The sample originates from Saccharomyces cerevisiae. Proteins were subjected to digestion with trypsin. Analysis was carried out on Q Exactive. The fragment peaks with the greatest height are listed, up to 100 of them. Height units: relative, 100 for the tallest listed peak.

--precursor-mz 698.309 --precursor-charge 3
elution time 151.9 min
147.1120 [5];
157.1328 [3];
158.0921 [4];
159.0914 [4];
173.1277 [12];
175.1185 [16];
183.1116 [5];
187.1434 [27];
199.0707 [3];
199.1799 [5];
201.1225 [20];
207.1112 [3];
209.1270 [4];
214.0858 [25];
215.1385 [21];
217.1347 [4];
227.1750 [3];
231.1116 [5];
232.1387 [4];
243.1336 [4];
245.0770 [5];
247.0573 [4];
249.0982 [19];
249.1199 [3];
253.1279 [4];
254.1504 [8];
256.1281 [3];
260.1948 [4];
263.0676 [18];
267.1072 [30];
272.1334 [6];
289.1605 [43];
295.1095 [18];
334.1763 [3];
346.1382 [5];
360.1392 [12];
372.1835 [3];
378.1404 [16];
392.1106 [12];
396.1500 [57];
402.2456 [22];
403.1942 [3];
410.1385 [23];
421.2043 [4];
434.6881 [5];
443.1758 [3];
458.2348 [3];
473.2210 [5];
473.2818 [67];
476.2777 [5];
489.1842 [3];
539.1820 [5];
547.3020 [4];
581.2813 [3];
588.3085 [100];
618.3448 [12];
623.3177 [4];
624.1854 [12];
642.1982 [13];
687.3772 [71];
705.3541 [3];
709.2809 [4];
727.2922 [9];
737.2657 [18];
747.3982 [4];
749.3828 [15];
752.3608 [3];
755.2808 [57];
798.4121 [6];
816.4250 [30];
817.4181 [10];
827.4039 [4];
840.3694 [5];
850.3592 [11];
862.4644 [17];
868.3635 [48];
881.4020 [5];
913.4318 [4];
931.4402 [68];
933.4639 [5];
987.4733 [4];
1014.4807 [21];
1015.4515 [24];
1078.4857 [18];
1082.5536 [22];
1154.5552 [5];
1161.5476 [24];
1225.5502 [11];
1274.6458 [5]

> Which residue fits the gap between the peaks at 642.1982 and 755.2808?
A gap of 113.0826 fits leucine or isoleucine (L/I), residue mass 113.0841.

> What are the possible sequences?
  EHEPC[Methylthio]IIFM[Oxidation]DEVDAIGGR, secure

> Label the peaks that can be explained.
588.3085 → y(6)
687.3772 → y(7)
931.4402 → y(9)
473.2818 → y(5)
396.1500 → b(3)
755.2808 → b(6)
868.3635 → b(7)
289.1605 → y(3)
816.4250 → y(8)
267.1072 → b(2)
1161.5476 → y(11)-CH4SO
410.1385 → int(FM[Oxidation]D)
402.2456 → y(4)
1014.4807 → y(10)-CH4SO
249.0982 → b(2)-H2O
263.0676 → int(M[Oxidation]D)
295.1095 → int(FM[Oxidation])
1078.4857 → y(10)
737.2657 → b(6)-H2O
378.1404 → b(6)^2+
175.1185 → y(1)
642.1982 → b(5)
624.1854 → b(5)-H2O
360.1392 → int(PC[Methylthio]I)
392.1106 → int(M[Oxidation]DE)
850.3592 → b(7)-H2O
1225.5502 → y(11)
727.2922 → a(6)
272.1334 → y(3)-NH3
798.4121 → y(8)-H2O
434.6881 → b(7)^2+
199.1799 → int(II-CO)
473.2210 → int(PC[Methylthio]II)
245.0770 → int(DE)
539.1820 → int(FM[Oxidation]DE)
840.3694 → y(15)-H2O^2+
913.4318 → y(9)-H2O
247.0573 → int(PC[Methylthio])
158.0921 → y(1)-NH3
232.1387 → y(2)
489.1842 → int(EPC[Methylthio]I)
227.1750 → int(II)

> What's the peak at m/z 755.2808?
Peak m/z 755.2808 -> b(6): the first 6 residues (EHEPCI), charge 1+.

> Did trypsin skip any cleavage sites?
No, none.